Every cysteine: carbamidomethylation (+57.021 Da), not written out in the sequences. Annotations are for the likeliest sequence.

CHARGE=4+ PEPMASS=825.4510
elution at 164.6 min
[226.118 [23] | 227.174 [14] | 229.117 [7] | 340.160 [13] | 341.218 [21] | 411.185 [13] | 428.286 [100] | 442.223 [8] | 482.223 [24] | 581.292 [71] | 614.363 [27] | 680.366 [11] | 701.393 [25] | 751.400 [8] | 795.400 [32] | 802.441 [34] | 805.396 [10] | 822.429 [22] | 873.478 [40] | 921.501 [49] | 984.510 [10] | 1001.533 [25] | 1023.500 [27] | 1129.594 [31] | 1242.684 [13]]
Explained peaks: internal PQ 226.118 | b2 227.174 | internal LD 229.117 | internal PQN 340.160 | b3 341.218 | internal PPSE 411.185 | y4 428.286 | internal PPSEA 482.223 | internal PPSEAV 581.292 | y5 614.363 | internal PQNLNL 680.366 | y6 701.393 | b7 751.400 | y7 802.441 | b8-NH3 805.396 | b8 822.429 | y8 873.478 | b9 921.501 | y9-NH3 984.510 | y9 1001.533 | y10 1129.594 | y11 1242.684
First choice: ILNPPSEAVPQNLNLDVELLQQATSWPLAK, 90%
Chemical formula: C149H240N38O46
Calculated monoisotopic mass: 3297.7609 Da
Precursor error: +4.2 ppm
Backbone bonds with an ion: 13 of 29
Precursor neutral mass: 3297.775 Da
Residues the ladder does not order: P4-E7, P10-L19, P27-K30

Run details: Enzyme used for proteolysis: trypsin. These spectra were measured on Q Exactive Plus.